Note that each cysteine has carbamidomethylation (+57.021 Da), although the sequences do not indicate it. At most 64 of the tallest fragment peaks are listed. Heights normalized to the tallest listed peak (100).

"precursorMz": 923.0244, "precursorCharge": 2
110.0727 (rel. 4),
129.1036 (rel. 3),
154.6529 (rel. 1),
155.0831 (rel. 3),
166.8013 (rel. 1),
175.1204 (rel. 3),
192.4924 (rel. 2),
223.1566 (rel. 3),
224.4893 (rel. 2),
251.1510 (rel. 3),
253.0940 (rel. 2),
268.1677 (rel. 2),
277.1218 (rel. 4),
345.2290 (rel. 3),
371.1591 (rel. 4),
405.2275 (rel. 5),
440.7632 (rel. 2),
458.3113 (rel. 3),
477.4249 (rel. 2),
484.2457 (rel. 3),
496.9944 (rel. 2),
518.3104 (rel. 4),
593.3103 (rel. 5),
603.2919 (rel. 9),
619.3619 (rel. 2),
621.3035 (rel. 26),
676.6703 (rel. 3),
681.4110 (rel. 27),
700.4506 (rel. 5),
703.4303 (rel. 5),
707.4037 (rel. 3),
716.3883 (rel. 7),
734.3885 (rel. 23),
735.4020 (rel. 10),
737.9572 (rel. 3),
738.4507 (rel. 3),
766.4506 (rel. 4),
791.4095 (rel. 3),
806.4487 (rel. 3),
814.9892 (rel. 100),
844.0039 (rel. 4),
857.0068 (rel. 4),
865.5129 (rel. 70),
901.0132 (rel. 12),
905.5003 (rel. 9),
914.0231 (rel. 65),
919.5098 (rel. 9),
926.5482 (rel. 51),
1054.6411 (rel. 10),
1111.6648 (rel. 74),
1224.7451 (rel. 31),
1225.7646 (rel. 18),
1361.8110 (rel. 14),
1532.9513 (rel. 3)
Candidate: DTPGLHIGKPENKLGLR (secure, 99%)
Chemical formula: C81H137N25O24
Matched intensity: 84%
Bond coverage: 12 of 16
Protein match: Short/branched chain specific acyl-CoA dehydrogenase, mitochondrial (ACADSB, P45954)
Position in protein: 240-256
Residues the ladder does not order: P3-G4, P10-E11, N12-K13, G15-L16
Peaks accounted for:
| m/z | ion |
|---|---|
| 110.0727 | immonium H |
| 155.0831 | int(PG) |
| 175.1204 | y_1 |
| 223.1566 | int(LH-CO) |
| 251.1510 | int(LH) |
| 268.1677 | int(PGL) |
| 345.2290 | y_3 |
| 371.1591 | b_4 |
| 405.2275 | int(PGLH) |
| 458.3113 | y_4 |
| 484.2457 | b_5 |
| 518.3104 | int(PGLHI) |
| 593.3103 | a_6 |
| 603.2919 | b_6-H2O |
| 621.3035 | b_6 |
| 681.4110 | y_12(2+) |
| 700.4506 | y_6 |
| 734.3885 | b_7 |
| 737.9572 | y_13(2+) |
| 791.4095 | b_8 |
| 814.9892 | y_15(2+) |
| 857.0068 | y_16-NH3(2+) |
| 865.5129 | y_16(2+) |
| 914.0231 | prec-H2O(2+) |
| 919.5098 | b_9 |
| 926.5482 | y_8 |
| 1054.6411 | y_9 |
| 1111.6648 | y_10 |
| 1224.7451 | y_11 |
| 1361.8110 | y_12 |

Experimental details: In terms of species, the sample is from Homo sapiens. Proteins were digested with trypsin. Fragmentation was carried out by HCD.